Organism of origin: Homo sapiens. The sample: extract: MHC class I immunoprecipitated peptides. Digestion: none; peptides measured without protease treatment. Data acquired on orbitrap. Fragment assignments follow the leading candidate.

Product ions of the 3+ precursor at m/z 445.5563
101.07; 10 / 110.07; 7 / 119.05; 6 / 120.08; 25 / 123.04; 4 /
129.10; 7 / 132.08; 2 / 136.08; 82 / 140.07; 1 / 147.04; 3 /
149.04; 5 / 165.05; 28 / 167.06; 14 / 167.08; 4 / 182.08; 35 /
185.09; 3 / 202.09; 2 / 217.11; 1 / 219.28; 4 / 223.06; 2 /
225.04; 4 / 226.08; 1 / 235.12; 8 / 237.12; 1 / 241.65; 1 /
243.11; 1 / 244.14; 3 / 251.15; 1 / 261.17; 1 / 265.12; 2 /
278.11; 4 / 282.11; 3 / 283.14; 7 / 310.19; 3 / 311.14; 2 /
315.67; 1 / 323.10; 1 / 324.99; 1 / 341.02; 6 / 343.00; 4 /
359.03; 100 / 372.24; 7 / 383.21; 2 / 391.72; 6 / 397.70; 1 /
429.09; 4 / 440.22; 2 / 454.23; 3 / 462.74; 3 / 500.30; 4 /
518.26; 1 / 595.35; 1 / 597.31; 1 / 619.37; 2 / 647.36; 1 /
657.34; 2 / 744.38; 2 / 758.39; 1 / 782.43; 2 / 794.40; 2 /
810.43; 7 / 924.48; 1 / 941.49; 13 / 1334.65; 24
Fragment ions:
182.08	y1 +Y
244.14	b2 +RS
372.24	b3 +K
500.30	b4 +Q
647.36	b5 +F
810.43	b6 +Y
924.48	b7 +N
462.74	b7(2+)
265.12	y2-H2O
241.65	b4-H2O(2+)
315.67	b5-NH3(2+)
454.23	b7-NH3(2+)
518.26	b8-NH3(2+)
619.37	a5
782.43	a6
1334.65	p
101.07	imm Q
120.08	imm F
136.08	imm Y
Sequences that fit:
* RSKQFYNQTY | secure
Mods: none | Elemental formula: C60H87N17O18 | Precursor error: +4.2 ppm | Intensity explained: 43% | Backbone bonds with an ion: 7 of 9 | From protein: OTU domain-containing protein 4 (OTUD4, Q01804)